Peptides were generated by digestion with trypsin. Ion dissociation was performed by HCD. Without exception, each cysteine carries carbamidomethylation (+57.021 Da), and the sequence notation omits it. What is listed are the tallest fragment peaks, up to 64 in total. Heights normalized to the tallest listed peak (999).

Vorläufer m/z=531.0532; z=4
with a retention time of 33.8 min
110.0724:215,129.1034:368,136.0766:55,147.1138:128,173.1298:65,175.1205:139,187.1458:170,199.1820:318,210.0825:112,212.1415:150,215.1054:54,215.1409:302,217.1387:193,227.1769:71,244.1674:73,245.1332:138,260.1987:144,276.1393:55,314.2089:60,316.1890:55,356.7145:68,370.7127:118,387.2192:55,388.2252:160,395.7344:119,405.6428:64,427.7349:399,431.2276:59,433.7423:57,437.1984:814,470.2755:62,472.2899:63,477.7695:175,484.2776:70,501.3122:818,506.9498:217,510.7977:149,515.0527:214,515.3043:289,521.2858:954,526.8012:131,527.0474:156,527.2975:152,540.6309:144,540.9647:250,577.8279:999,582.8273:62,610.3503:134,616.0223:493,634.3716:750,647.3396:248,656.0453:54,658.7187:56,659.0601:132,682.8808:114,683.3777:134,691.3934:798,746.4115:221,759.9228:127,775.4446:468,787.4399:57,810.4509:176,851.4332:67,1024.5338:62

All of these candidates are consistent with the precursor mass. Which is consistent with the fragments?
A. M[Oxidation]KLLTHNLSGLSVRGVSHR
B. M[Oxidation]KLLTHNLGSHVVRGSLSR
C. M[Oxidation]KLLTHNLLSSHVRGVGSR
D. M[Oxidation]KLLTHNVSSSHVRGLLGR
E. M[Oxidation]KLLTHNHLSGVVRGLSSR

It's C: M[Oxidation]KLLTHNLLSSHVRGVGSR. Matched b and y ions by option: 14 for A, 14 for B, 17 for C, 12 for D and 12 for E.

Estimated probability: 0.99
Peak identities: immonium H (110.0724), y1 (175.1205), int LT-CO (187.1458), int LL-CO (199.1820), b2-CH4SO (212.1415), int LT (215.1409), int LL (227.1769), b2 (276.1393), int LLS (314.2089), y6^2 (316.1890), y7-H2O^2 (356.7145), b6^2 (370.7127), b7^2 (427.7349), y9^2 (477.7695), b8^2 (484.2776), y14^3 (506.9498), prec-CH4SO^4 (515.0527), prec-CH4SO^4 iso1 (515.3043), y10^2 (521.2858), prec-NH3^4 (526.8012), prec-NH3^4 iso1 (527.0474), prec-NH3^4 iso2 (527.2975), y15^3 (540.6309), y15^3 iso1 (540.9647), y11^2 (577.8279), y17^3 (616.0223), y12^2 (634.3716), y18^3 (658.7187), y13-NH3^2 (682.8808), y13-NH3^2 iso1 (683.3777), y13^2 (691.3934), y14^2 (759.9228), y15^2 (810.4509), y10-NH3 (1024.5338)